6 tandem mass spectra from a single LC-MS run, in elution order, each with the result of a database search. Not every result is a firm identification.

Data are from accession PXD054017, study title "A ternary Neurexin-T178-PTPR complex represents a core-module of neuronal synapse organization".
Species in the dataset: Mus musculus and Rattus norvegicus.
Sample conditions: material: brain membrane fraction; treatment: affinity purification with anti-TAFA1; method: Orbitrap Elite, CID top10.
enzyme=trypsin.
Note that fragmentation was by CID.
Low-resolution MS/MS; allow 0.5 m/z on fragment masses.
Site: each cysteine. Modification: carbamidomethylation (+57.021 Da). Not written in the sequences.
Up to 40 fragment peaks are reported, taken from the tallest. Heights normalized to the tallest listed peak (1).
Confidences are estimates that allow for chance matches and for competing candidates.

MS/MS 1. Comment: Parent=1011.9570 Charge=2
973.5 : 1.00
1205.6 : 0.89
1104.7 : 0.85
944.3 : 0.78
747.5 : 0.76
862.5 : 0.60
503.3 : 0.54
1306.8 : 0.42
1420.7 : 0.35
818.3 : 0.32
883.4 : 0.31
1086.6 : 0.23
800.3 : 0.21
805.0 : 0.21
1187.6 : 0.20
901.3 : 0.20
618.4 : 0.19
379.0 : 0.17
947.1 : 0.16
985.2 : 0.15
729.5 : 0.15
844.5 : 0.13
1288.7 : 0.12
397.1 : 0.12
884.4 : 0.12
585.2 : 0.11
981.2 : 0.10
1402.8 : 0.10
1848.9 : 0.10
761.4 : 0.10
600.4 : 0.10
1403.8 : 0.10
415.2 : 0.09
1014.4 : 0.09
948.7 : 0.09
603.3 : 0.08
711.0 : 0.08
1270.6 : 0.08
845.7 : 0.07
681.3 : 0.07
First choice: ESSE[-18.0106]STNTTIEDEDTKVR
Confidence: unlikely
Competing matches: ES[-18.0106]SESTNTTIEDEDTKVR [unlikely]; ESS[-18.0106]ESTNTTIEDEDTKVR [unlikely]; E[-18.0106]SSESTNTTIEDEDTKVR [unlikely]
The peaks do not settle the modification site.
Fragment annotation, assuming the first:
973.5 : 1.00 (y8-H2O)
1205.6 : 0.89 (y10)
1104.7 : 0.85 (y9)
944.3 : 0.78 (n/a)
747.5 : 0.76 (y6)
862.5 : 0.60 (y7)
503.3 : 0.54 (y4)
1306.8 : 0.42 (y11)
1420.7 : 0.35 (y12)
818.3 : 0.32 (b8)
883.4 : 0.31 (n/a)
1086.6 : 0.23 (y9-H2O)
800.3 : 0.21 (b8-H2O)
805.0 : 0.21 (y14++)
1187.6 : 0.20 (y10-H2O)
901.3 : 0.20 (b9-H2O)
618.4 : 0.19 (y5)
379.0 : 0.17 (n/a)
947.1 : 0.16 (n/a)
985.2 : 0.15 (n/a)
729.5 : 0.15 (y6-H2O)
844.5 : 0.13 (y7-H2O)
1288.7 : 0.12 (y11-H2O)
397.1 : 0.12 (b4-H2O)
884.4 : 0.12 (n/a)
585.2 : 0.11 (b6-H2O)
981.2 : 0.10 (n/a)
1402.8 : 0.10 (y12-H2O)
1848.9 : 0.10 (b17)
761.4 : 0.10 (y13++)
600.4 : 0.10 (y5-H2O)
1403.8 : 0.10 (y12-H2O M+1)
415.2 : 0.09 (b4)
1014.4 : 0.09 (b10-H2O)
948.7 : 0.09 (n/a)
603.3 : 0.08 (b6)
711.0 : 0.08 (y12++)
1270.6 : 0.08 (n/a)
845.7 : 0.07 (n/a)
681.3 : 0.07 (n/a)

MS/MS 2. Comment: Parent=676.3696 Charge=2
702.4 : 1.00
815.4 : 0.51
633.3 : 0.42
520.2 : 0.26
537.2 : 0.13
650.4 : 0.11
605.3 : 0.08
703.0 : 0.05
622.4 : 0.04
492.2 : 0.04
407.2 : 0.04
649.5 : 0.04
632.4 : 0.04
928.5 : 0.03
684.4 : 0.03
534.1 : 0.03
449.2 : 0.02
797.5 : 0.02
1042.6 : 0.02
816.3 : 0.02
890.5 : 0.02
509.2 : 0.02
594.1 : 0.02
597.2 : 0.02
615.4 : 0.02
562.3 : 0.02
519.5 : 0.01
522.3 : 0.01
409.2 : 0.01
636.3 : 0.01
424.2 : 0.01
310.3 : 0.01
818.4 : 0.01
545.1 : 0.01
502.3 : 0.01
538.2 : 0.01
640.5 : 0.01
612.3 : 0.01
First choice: unidentified

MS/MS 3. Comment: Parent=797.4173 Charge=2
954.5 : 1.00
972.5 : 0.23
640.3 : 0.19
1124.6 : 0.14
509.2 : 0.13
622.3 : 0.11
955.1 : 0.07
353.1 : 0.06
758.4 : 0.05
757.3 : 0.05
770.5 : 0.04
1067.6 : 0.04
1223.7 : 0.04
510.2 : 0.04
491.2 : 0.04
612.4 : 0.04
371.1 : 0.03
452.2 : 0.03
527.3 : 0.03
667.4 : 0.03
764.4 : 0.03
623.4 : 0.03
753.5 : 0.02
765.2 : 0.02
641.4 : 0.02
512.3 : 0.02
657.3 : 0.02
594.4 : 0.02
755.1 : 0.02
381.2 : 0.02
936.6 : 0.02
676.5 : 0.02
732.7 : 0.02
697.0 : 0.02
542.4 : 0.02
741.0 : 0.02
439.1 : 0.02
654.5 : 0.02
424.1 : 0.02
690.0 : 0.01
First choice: ELQVGIPVTDE[-18.0106]AGQR
Confidence: possible
Competing matches: ELQVGIPVTD[-18.0106]EAGQR [unlikely]; ELQVGIPVT[-18.0106]DEAGQR [unlikely]
The peaks do not settle the modification site.
Fragment annotation, assuming the first:
954.5 : 1.00 (y9)
972.5 : 0.23 (n/a)
640.3 : 0.19 (b6)
1124.6 : 0.14 (y11)
509.2 : 0.13 (b5-H2O)
622.3 : 0.11 (b6-H2O)
955.1 : 0.07 (n/a)
353.1 : 0.06 (b3-H2O)
758.4 : 0.05 (y7)
757.3 : 0.05 (n/a)
770.5 : 0.04 (n/a)
1067.6 : 0.04 (y10)
1223.7 : 0.04 (y12)
510.2 : 0.04 (n/a)
491.2 : 0.04 (n/a)
612.4 : 0.04 (n/a)
371.1 : 0.03 (n/a)
452.2 : 0.03 (b4-H2O)
527.3 : 0.03 (b5)
667.4 : 0.03 (y13-H2O++)
764.4 : 0.03 (n/a)
623.4 : 0.03 (n/a)
753.5 : 0.02 (n/a)
765.2 : 0.02 (n/a)
641.4 : 0.02 (b6 M+1)
512.3 : 0.02 (n/a)
657.3 : 0.02 (y6)
594.4 : 0.02 (n/a)
755.1 : 0.02 (n/a)
381.2 : 0.02 (n/a)
936.6 : 0.02 (n/a)
676.5 : 0.02 (n/a)
732.7 : 0.02 (n/a)
697.0 : 0.02 (n/a)
542.4 : 0.02 (y5)
741.0 : 0.02 (n/a)
439.1 : 0.02 (n/a)
654.5 : 0.02 (n/a)
424.1 : 0.02 (n/a)
690.0 : 0.01 (n/a)

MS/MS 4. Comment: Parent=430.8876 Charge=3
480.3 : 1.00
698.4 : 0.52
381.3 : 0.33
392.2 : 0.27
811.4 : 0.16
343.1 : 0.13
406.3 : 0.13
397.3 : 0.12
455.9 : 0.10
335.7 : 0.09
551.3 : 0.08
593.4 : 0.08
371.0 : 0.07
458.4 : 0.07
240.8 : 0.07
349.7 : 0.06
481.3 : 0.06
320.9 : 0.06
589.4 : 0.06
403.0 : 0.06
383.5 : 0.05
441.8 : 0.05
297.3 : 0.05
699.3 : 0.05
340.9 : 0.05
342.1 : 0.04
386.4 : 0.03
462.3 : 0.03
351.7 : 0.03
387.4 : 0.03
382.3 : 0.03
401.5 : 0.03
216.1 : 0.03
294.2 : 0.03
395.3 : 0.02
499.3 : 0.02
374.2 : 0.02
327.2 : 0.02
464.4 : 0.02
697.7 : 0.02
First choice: T[-18.0106]HSDQFLVSFK
Confidence: possible
Competing matches: THS[-18.0106]DQFLVSFK [unlikely]; THSD[-18.0106]QFLVSFK [unlikely]
The peaks do not settle the modification site.
Fragment annotation, assuming the first:
480.3 : 1.00 (y4)
698.4 : 0.52 (b6)
381.3 : 0.33 (y3)
392.2 : 0.27 (n/a)
811.4 : 0.16 (b7)
343.1 : 0.13 (n/a)
406.3 : 0.13 (b7++)
397.3 : 0.12 (b7-H2O++ or y10-H2O+++)
455.9 : 0.10 (b8++)
335.7 : 0.09 (n/a)
551.3 : 0.08 (b5)
593.4 : 0.08 (y5)
371.0 : 0.07 (y6++)
458.4 : 0.07 (n/a)
240.8 : 0.07 (n/a)
349.7 : 0.06 (b6++)
481.3 : 0.06 (y4 M+1)
320.9 : 0.06 (n/a)
589.4 : 0.06 (n/a)
403.0 : 0.06 (n/a)
383.5 : 0.05 (n/a)
441.8 : 0.05 (n/a)
297.3 : 0.05 (y5++)
699.3 : 0.05 (b6 M+1)
340.9 : 0.05 (n/a)
342.1 : 0.04 (n/a)
386.4 : 0.03 (n/a)
462.3 : 0.03 (n/a)
351.7 : 0.03 (n/a)
387.4 : 0.03 (n/a)
382.3 : 0.03 (y3 M+1)
401.5 : 0.03 (n/a)
216.1 : 0.03 (n/a)
294.2 : 0.03 (y2)
395.3 : 0.02 (n/a)
499.3 : 0.02 (b9++)
374.2 : 0.02 (n/a)
327.2 : 0.02 (n/a)
464.4 : 0.02 (n/a)
697.7 : 0.02 (n/a)

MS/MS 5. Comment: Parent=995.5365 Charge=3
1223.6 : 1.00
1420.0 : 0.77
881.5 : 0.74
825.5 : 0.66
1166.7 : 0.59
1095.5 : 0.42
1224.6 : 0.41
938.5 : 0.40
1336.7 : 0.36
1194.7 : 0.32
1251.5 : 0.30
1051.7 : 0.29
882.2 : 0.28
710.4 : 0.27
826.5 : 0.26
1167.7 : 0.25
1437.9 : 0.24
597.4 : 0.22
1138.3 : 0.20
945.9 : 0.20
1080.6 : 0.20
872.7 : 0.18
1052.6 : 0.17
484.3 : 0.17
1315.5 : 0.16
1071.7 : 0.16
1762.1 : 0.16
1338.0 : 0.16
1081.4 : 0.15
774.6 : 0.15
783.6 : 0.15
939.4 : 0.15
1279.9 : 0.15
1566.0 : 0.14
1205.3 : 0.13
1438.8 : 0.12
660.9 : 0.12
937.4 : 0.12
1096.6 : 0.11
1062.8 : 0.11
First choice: none found

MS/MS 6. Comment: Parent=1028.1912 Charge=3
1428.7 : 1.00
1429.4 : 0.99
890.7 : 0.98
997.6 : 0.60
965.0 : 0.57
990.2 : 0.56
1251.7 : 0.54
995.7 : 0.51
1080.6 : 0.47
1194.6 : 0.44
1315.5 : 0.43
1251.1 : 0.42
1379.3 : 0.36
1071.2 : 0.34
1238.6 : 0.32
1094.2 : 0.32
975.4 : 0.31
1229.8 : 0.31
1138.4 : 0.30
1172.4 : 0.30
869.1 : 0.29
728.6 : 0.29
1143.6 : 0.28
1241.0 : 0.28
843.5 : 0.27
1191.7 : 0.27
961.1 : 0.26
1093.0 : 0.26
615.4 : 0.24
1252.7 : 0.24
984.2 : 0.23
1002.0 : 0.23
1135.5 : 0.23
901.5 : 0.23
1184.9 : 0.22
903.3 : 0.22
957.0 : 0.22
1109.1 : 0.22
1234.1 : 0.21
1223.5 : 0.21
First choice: AHVTLGCAADVQPVQT[+79.9663]GLDLLDILQQVK
Confidence: possible
Competing matches: AHVT[+79.9663]LGCAADVQPVQTGLDLLDILQQVK [unlikely]
The peaks do not settle the modification site.
Fragment annotation, assuming the first:
1428.7 : 1.00 (n/a)
1429.4 : 0.99 (n/a)
890.7 : 0.98 (n/a)
997.6 : 0.60 (n/a)
965.0 : 0.57 (n/a)
990.2 : 0.56 (n/a)
1251.7 : 0.54 (n/a)
995.7 : 0.51 (p-H3PO4+++)
1080.6 : 0.47 (n/a)
1194.6 : 0.44 (n/a)
1315.5 : 0.43 (n/a)
1251.1 : 0.42 (n/a)
1379.3 : 0.36 (n/a)
1071.2 : 0.34 (n/a)
1238.6 : 0.32 (n/a)
1094.2 : 0.32 (n/a)
975.4 : 0.31 (n/a)
1229.8 : 0.31 (n/a)
1138.4 : 0.30 (n/a)
1172.4 : 0.30 (y21++)
869.1 : 0.29 (n/a)
728.6 : 0.29 (y6)
1143.6 : 0.28 (n/a)
1241.0 : 0.28 (n/a)
843.5 : 0.27 (y7)
1191.7 : 0.27 (n/a)
961.1 : 0.26 (n/a)
1093.0 : 0.26 (n/a)
615.4 : 0.24 (y5)
1252.7 : 0.24 (n/a)
984.2 : 0.23 (n/a)
1002.0 : 0.23 (n/a)
1135.5 : 0.23 (n/a)
901.5 : 0.23 (n/a)
1184.9 : 0.22 (y10)
903.3 : 0.22 (n/a)
957.0 : 0.22 (n/a)
1109.1 : 0.22 (n/a)
1234.1 : 0.21 (n/a)
1223.5 : 0.21 (b12)